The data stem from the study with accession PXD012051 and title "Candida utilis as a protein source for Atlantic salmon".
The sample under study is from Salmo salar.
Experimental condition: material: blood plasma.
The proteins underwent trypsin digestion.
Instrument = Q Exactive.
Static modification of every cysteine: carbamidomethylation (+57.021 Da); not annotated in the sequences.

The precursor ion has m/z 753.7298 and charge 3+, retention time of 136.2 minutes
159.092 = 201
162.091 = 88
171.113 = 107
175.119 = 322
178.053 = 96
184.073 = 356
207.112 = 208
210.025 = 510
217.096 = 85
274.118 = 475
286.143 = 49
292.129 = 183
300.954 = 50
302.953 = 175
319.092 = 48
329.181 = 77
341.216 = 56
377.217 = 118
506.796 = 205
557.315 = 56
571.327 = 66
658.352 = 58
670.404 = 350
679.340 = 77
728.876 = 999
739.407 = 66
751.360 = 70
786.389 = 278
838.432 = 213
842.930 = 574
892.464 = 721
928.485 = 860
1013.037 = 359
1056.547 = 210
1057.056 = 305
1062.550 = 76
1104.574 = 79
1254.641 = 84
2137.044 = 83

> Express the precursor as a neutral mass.
Applying (m/z − 1.00728) × 3 yields 2258.168 Da.

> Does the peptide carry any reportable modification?
Negative.

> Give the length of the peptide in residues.
18 residues in total.

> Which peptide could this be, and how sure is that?
FSGLAVIDWEEWRPLWVR [0.99]

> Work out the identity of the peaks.
y10++: 728.876
y13++: 892.464
y12++: 842.930
b3-H2O: 274.118
y16++: 1013.037
y5: 670.404
y1: 175.119
y17++ M+1: 1057.056
y11++: 786.389
y17++: 1056.547
a2: 207.112
y7++: 506.796
imm(W): 159.092
b3: 292.129
internal GL: 171.113
b2-H2O: 217.096
internal SGLA: 329.181
internal GLAV: 341.216

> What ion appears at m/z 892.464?
Peak at m/z 892.464, assigned y13++: the last 13 residues (VIDWEEWRPLWVR), charge 2+.